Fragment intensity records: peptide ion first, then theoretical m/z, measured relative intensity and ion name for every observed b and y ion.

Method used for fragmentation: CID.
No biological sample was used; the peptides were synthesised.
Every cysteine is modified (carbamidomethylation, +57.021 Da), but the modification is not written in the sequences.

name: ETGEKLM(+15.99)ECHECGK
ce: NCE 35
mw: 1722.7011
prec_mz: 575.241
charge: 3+
mzs: [395.652, 493.208, 533.691, 547.728, 590.233, 630.266, 654.281, 747.313, 789.305, 797.837]
intensities: [0.18, 0.04, 0.04, 1.00, 0.04, 0.04, 0.11, 0.36, 0.07, 0.07]
annotation: ["y6^2+", "y4", "y8^2+", "b9^2+", "y9^2+", "y5", "y10^2+", "y12^2+", "b13^2+", "y13^2+"]

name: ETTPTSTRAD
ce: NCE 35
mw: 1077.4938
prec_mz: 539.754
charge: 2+
mzs: [205.082, 231.098, 332.145, 361.183, 374.185, 424.709, 429.198, 437.717, 462.231, 473.235, 475.233, 530.246, 549.263, 650.310, 747.363, 848.411, 874.427]
intensities: [0.06, 0.02, 0.05, 0.15, 1.00, 0.28, 0.03, 0.02, 0.21, 0.04, 0.02, 0.24, 0.25, 0.07, 0.62, 0.14, 0.02]
annotation: ["y2", "b2", "b3", "y3", "y7^2+", "y8^2+", "b4", "b8^2+", "y4", "b9^2+", "y9^2+", "b5", "y5", "y6", "y7", "y8", "b8"]

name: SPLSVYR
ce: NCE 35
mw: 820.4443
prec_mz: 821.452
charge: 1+
mzs: [298.176, 338.182, 385.208, 437.251, 484.277, 524.283, 637.367, 647.340, 734.420]
intensities: [0.65, 0.27, 0.40, 0.31, 0.40, 0.93, 1.00, 0.35, 0.27]
annotation: ["b3", "y2", "b4", "y3", "b5", "y4", "y5", "b6", "y6"]

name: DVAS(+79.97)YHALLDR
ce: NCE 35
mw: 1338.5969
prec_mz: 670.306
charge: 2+
mzs: [215.103, 286.140, 290.146, 294.179, 362.709, 377.134, 403.230, 412.652, 444.240, 453.138, 469.194, 516.314, 525.736, 527.740, 563.258, 583.250, 587.351, 612.792, 724.410, 753.260, 824.297, 887.473, 937.382, 1050.466, 1054.472, 1125.509, 1165.493]
intensities: [0.08, 0.07, 0.10, 0.01, 0.07, 0.01, 0.25, 0.01, 0.07, 0.30, 0.02, 0.23, 0.06, 0.10, 0.68, 0.04, 0.33, 1.00, 0.34, 0.09, 0.11, 0.15, 0.10, 0.08, 0.05, 0.02, 0.13]
annotation: ["b2", "b3", "y2", "y5^2+", "y6^2+", "b6^2+", "y3", "b7^2+", "y7^2+", "b4", "b8^2+", "y4", "b9^2+", "y8^2+", "y9^2+", "b10^2+", "y5", "y10^2+", "y6", "b6", "b7", "y7", "b8", "b9", "y8", "y9", "b10"]

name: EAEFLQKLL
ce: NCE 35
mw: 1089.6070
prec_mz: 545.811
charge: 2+
mzs: [201.087, 245.186, 251.173, 373.281, 381.250, 423.721, 445.771, 477.198, 480.263, 481.289, 501.340, 590.282, 614.424, 718.341, 761.492, 846.436, 890.535, 959.520]
intensities: [0.03, 0.13, 0.02, 0.31, 0.04, 0.10, 0.04, 0.05, 1.00, 0.02, 0.24, 0.04, 0.08, 0.08, 0.12, 0.20, 0.05, 0.20]
annotation: ["b2", "y2", "y4^2+", "y3", "y6^2+", "b7^2+", "y7^2+", "b4", "b8^2+", "y8^2+", "y4", "b5", "y5", "b6", "y6", "b7", "y7", "b8"]

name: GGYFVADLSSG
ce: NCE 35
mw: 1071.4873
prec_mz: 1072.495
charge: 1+
mzs: [425.182, 524.250, 549.251, 595.287, 648.320, 710.314, 795.388, 823.398, 910.430, 958.452, 997.463]
intensities: [0.02, 0.05, 0.04, 0.07, 0.05, 0.13, 0.14, 1.00, 0.86, 0.02, 0.47]
annotation: ["b4", "b5", "y6", "b6", "y7", "b7", "y8", "b8", "b9", "y9", "b10"]

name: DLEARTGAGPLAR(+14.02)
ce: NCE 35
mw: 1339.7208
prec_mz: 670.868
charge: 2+
mzs: [229.118, 260.172, 358.161, 373.256, 378.722, 407.706, 429.198, 436.217, 456.772, 470.309, 484.743, 492.291, 527.330, 541.285, 556.812, 576.804, 585.299, 598.367, 613.354, 655.389, 756.436, 814.405, 871.427, 968.480, 1081.564, 1152.601]
intensities: [0.02, 0.02, 0.03, 0.02, 0.01, 0.04, 0.02, 0.02, 0.02, 0.05, 0.03, 0.50, 0.11, 0.12, 0.06, 0.02, 0.08, 0.05, 1.00, 0.13, 0.13, 0.03, 0.05, 0.01, 0.03, 0.13]
annotation: ["b2", "y2", "b3", "y3", "y8^2+", "b8^2+", "b4", "b9^2+", "y9^2+", "y4", "b10^2+", "y10^2+", "y5", "b11^2+", "y11^2+", "b12^2+", "b5", "y6", "y12^2+", "y7", "y8", "b8", "b9", "b10", "b11", "b12"]